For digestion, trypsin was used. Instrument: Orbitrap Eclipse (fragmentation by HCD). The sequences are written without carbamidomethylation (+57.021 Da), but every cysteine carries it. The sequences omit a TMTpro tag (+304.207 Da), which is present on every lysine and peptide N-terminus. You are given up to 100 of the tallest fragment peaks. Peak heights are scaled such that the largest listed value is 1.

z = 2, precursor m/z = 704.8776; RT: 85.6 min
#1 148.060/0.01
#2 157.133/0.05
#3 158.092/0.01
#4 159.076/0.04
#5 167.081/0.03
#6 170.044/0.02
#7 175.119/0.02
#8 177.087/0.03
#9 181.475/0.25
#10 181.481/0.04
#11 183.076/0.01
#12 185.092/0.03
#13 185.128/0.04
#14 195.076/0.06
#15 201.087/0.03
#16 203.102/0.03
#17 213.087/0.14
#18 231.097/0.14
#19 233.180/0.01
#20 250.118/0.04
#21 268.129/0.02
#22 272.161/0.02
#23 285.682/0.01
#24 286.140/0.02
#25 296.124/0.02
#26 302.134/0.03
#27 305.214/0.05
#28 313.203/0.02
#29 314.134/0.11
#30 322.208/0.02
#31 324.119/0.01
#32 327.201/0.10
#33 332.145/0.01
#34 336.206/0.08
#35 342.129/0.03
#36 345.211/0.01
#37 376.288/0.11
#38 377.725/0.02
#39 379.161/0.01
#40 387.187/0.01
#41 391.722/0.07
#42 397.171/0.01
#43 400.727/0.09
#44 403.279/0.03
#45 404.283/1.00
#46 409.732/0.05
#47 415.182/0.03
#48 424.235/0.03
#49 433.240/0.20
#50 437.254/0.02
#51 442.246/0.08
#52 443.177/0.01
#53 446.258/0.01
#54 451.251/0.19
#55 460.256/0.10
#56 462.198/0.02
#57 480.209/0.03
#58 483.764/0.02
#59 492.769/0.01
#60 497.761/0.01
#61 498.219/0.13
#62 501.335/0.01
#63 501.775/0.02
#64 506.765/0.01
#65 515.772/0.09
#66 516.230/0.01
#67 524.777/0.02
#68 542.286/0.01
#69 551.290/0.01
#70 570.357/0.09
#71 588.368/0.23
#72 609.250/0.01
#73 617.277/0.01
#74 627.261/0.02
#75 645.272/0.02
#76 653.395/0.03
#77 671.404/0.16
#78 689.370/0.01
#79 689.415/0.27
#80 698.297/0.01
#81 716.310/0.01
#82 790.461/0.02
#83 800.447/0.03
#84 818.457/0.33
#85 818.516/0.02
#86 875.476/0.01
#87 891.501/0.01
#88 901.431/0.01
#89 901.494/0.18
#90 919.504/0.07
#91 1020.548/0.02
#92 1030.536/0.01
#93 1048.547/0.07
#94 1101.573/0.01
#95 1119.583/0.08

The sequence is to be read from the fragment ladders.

Precursor: m/z 704.8776; charge: 2+; neutral mass: 1407.741 Da.

b ions, from the N-terminus, starting at a proton (1.007):
b1 404.283: +403.276 = V with the terminal +304.21
b2 501.335: +97.052 = P
b3 588.368: +87.033 = S
b4 689.415: +101.047 = T
b5 818.457: +129.042 = E
b6 919.504: +101.047 = T
b7 1048.547: +129.043 = E
b8 1119.583: +71.036 = A
Last b ion to MH+ minus water: 271.15 = an unresolved gap

What the steps support is VPSTETEA[271.15]; they leave the rest open.

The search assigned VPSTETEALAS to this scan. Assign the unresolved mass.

The gap of 271.15 is LAS, calculated 271.153.
Calculated mass 1407.742 Da; observed 1407.741 Da.

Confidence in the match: secure, 99%
Ion assignments:
m/z 404.283: b1
m/z 818.457: b5
m/z 689.415: b4
m/z 588.368: b3
m/z 901.494: b6-H2O
m/z 671.404: b4-H2O
m/z 213.087: internal TE-H2O
m/z 231.097: internal TE
m/z 376.288: a1
m/z 314.134: internal TET-H2O
m/z 570.357: b3-H2O
m/z 1119.583: b8
m/z 919.504: b6
m/z 1048.547: b7
m/z 157.133: internal AL-CO
m/z 305.214: intact tag
m/z 159.076: y2-H2O
m/z 185.128: internal AL
m/z 800.447: b5-H2O
m/z 185.092: internal PS
m/z 201.087: internal EA
m/z 302.134: internal TEA
m/z 203.102: internal TE-CO
m/z 415.182: internal PSTE
m/z 177.087: y2
m/z 167.081: internal PS-H2O
m/z 1020.548: a7
m/z 645.272: internal PSTETE
m/z 268.129: internal PST-H2O
m/z 790.461: a5
m/z 272.161: y3-H2O
m/z 286.140: internal PST
m/z 501.335: b2
m/z 1030.536: b7-H2O
m/z 332.145: internal TET
m/z 1101.573: b8-H2O
m/z 183.076: internal EA-H2O
m/z 516.230: internal PSTET